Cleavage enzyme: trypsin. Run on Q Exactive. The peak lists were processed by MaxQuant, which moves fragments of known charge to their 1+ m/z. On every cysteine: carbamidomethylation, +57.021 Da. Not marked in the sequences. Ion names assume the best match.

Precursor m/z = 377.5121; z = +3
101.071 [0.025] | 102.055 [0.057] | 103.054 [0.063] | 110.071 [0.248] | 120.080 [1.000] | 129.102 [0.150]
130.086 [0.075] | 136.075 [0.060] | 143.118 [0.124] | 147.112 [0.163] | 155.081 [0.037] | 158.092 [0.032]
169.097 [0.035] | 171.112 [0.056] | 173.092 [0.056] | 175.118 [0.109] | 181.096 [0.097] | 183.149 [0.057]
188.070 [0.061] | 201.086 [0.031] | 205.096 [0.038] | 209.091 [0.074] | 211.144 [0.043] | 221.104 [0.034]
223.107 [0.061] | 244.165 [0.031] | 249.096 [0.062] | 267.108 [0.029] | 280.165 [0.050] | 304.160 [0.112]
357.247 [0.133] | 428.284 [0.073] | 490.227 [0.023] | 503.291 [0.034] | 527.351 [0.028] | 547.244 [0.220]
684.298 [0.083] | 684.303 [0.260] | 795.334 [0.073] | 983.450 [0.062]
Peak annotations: Imm-F 120.080 | y6 684.303 | Imm-H 110.071 | y5 547.244 | internal GL-CO 143.118 | y2 304.160 | y1 175.118 | y7-H2O 795.334 | internal EH-H2O 249.096 | y9 983.450 | Imm-E 102.055 | internal GL 171.112 | b2 205.096 | y1-NH3 158.092 | internal EH 267.108 | y4 490.227
What it could be:
1. FGLEHGGEER - 99%
Modified residues: none
Calculated mass: 1129.5152 Da
Stretches of unproven order: L3-E4, G7-E8